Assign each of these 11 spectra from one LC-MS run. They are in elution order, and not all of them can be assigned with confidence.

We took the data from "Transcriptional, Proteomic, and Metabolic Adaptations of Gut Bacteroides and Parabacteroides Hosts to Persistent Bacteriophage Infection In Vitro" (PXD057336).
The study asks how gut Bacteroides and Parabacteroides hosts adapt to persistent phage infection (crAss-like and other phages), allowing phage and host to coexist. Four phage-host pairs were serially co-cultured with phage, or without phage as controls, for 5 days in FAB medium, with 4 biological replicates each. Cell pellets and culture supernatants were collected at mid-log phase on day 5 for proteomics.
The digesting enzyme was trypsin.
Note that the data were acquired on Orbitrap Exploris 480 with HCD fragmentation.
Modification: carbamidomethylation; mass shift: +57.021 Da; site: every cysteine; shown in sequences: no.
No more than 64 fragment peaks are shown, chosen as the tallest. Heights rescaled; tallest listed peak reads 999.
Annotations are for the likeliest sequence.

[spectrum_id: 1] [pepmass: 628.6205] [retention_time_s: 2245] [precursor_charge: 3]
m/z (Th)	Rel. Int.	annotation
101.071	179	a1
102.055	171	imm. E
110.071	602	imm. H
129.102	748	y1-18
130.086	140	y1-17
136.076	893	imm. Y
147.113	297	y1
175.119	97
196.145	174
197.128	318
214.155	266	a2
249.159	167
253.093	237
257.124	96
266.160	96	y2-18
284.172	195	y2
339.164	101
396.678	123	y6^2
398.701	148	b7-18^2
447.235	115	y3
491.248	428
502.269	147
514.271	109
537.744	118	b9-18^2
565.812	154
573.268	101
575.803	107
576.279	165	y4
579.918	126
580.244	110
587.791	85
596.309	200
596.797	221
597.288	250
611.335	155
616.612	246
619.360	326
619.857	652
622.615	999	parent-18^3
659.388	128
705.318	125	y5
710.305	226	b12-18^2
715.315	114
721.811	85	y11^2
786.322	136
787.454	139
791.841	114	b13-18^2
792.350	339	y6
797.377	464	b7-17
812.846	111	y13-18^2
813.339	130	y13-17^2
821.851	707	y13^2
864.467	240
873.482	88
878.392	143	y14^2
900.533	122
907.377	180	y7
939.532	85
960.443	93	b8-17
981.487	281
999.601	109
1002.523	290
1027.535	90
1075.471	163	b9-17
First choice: QLAERTDYDSEEYHK - 0.99
PTMs: none | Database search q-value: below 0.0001 | Precursor neutral mass: 1882.840 Da

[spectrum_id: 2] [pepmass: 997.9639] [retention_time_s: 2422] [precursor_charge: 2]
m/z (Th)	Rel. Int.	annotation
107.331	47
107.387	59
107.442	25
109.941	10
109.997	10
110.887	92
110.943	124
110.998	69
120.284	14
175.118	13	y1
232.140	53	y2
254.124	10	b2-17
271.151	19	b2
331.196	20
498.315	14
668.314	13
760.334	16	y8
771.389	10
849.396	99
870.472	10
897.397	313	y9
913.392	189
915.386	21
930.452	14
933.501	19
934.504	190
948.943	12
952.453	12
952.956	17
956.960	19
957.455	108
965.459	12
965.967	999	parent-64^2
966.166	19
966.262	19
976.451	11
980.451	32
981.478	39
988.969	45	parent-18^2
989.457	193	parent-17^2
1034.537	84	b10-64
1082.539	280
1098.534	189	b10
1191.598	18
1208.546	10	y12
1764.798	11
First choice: NRGVVM[+15.9949]NPVDHPMGGGEGR - 0.90
PTMs: oxidation on M6 | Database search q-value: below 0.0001 | Precursor neutral mass: 1993.913 Da

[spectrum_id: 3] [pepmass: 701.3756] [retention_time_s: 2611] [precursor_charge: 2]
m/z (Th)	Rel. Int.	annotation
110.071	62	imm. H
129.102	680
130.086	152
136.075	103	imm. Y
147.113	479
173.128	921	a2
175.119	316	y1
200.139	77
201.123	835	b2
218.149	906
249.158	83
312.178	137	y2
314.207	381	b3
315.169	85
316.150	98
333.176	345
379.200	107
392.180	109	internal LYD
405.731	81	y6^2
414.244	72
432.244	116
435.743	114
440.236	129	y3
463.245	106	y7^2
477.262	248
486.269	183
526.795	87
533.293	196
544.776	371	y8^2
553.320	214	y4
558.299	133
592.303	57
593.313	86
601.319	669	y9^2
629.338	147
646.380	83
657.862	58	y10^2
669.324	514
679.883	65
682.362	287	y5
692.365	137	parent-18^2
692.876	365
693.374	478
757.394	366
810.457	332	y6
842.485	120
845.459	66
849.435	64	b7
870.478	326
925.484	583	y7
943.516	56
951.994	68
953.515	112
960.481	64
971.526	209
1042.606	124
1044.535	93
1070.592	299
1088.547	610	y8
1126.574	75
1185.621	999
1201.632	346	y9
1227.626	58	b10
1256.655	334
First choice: SILYDKELQHR - 0.99
PTMs: none | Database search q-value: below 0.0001 | Precursor neutral mass: 1400.737 Da

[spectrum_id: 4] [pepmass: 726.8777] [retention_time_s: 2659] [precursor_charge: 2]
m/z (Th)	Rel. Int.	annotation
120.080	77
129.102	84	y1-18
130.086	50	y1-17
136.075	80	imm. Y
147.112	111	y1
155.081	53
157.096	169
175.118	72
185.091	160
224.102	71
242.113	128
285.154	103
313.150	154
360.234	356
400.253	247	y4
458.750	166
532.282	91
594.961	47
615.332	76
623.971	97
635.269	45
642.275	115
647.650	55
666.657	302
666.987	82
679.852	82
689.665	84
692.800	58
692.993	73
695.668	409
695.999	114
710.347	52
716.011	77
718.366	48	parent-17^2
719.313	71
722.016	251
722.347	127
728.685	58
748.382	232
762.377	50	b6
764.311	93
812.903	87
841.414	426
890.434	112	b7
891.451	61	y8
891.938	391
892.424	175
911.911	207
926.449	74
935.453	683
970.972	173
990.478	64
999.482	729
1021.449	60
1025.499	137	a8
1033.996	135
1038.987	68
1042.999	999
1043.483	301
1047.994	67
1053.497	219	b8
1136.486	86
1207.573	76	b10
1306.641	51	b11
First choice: IREYAEQYPGVK - 0.90
PTMs: none | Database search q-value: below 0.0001 | Precursor neutral mass: 1451.741 Da

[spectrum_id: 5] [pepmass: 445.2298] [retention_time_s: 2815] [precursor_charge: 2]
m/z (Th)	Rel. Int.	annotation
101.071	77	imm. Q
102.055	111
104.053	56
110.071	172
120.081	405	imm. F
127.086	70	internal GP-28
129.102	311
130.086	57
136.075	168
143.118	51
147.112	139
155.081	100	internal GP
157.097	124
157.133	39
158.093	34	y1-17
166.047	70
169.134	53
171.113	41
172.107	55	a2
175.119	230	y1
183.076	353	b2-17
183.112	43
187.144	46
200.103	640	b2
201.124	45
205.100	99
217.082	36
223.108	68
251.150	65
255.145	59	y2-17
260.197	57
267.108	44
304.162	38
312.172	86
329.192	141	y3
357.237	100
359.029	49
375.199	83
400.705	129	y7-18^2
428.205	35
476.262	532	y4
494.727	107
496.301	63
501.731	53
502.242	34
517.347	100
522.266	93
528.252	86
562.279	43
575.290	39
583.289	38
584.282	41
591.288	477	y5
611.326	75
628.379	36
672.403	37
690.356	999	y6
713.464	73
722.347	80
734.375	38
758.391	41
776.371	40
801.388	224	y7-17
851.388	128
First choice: AQVDFGPR - 0.99
PTMs: none | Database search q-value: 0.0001 | Precursor neutral mass: 888.445 Da

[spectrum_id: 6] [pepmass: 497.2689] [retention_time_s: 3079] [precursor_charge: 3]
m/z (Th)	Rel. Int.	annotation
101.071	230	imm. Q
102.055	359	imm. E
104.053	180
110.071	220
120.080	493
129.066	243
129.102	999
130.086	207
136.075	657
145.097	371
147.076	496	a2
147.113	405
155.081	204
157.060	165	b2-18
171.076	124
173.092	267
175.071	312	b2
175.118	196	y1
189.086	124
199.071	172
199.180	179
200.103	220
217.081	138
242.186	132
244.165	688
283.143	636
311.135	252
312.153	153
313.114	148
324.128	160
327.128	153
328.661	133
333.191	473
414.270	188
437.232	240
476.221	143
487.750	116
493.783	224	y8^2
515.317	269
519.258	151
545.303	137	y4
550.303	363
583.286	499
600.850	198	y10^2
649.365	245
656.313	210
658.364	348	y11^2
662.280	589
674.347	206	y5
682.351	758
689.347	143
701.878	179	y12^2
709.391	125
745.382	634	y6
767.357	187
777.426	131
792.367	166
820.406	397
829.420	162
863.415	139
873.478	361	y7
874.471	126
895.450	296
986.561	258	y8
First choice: SSDTILKAEELQR - 0.99
PTMs: none | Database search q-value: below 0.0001 | Precursor neutral mass: 1488.785 Da

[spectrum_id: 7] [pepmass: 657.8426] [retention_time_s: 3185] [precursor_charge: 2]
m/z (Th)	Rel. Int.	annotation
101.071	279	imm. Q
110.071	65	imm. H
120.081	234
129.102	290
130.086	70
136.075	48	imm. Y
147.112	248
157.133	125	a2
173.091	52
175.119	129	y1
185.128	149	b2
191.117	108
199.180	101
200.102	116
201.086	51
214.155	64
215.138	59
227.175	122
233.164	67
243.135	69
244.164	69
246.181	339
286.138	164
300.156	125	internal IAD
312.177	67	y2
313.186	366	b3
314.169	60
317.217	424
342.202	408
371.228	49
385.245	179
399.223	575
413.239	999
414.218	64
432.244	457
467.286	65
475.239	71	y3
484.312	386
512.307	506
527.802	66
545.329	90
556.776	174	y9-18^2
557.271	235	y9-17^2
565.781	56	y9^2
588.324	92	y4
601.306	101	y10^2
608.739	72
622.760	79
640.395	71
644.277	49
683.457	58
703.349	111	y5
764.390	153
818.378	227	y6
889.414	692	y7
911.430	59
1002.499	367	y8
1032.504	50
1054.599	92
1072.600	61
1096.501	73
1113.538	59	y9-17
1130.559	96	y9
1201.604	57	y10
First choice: IAQIADDIYHR - 0.99
PTMs: none | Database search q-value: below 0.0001 | Precursor neutral mass: 1313.671 Da

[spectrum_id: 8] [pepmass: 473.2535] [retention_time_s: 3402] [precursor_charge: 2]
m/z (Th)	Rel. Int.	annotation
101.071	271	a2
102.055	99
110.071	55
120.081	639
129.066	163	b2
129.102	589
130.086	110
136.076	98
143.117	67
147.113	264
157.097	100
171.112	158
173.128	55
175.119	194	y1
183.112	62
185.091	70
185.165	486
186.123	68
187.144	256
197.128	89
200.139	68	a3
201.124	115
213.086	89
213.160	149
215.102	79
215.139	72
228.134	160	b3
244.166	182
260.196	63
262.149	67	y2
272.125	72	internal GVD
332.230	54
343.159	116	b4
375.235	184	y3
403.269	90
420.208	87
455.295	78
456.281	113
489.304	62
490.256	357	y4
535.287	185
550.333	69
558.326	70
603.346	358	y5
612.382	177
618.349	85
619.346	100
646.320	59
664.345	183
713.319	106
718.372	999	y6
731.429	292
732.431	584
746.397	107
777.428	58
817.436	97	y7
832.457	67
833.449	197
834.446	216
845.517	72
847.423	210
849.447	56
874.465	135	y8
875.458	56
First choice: AGVDIDLSR - 0.99
PTMs: none | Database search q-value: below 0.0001 | Precursor neutral mass: 944.492 Da

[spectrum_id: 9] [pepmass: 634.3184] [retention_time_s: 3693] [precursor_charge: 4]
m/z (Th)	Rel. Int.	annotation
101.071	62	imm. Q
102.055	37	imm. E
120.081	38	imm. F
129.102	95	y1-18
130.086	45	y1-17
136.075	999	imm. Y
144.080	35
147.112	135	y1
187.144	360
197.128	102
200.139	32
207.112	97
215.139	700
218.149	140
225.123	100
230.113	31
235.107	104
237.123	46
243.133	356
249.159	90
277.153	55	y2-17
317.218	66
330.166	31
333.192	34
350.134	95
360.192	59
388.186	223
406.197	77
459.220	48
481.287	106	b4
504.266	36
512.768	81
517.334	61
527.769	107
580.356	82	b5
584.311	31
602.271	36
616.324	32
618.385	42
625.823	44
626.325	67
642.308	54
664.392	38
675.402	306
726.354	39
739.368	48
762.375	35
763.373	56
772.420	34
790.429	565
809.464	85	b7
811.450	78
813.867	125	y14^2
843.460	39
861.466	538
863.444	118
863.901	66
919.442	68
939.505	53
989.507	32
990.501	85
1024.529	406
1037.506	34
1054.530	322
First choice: RPNLVTQVGNQGHSEANYFQFK - 0.60
Precursor neutral mass: 2533.244 Da

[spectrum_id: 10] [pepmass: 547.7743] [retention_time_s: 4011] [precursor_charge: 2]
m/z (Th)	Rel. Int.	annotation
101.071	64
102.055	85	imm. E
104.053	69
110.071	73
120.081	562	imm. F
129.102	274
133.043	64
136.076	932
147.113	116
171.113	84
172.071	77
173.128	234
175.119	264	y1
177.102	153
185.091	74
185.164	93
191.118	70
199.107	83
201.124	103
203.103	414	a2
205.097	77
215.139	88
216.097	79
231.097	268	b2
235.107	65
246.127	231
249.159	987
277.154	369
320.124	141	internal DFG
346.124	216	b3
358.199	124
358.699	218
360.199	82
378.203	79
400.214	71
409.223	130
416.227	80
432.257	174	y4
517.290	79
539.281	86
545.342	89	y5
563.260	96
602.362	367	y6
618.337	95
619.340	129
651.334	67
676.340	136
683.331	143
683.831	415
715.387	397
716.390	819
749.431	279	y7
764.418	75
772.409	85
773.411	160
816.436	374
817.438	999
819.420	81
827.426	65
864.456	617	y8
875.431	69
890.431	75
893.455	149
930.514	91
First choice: TEDFGLGSIR - 0.99
PTMs: none | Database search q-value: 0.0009 | Precursor neutral mass: 1093.534 Da

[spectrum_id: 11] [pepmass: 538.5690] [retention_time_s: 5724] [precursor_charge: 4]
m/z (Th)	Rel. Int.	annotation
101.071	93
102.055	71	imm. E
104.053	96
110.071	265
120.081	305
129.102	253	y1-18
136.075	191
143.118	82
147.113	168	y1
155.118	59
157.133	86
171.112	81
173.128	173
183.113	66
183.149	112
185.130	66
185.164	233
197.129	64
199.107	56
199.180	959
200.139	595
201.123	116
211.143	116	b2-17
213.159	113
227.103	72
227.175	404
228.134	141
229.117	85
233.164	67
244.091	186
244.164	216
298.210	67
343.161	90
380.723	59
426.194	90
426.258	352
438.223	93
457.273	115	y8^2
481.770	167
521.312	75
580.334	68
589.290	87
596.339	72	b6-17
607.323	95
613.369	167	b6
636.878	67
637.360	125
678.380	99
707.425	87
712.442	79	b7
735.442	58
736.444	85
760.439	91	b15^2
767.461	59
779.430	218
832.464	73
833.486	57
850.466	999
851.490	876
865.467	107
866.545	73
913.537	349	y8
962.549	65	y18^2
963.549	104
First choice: KVSLANVAVENIPALLDKEK - 0.90
PTMs: none | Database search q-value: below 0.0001 | Precursor neutral mass: 2150.247 Da